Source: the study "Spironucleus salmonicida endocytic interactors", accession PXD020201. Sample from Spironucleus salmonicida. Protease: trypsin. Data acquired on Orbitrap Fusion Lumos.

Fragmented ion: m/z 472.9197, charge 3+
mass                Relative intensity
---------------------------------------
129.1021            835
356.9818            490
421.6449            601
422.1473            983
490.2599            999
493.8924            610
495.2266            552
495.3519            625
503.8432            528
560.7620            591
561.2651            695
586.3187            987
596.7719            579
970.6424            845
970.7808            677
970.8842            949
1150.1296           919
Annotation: y4 (490.2599), b5 (586.3187), y1-H2O (129.1021)
Top hit: KLSQEVNQTNQK
Estimated probability: 60%
Other candidates: other, probability 40%
Observed mass: 1415.737 Da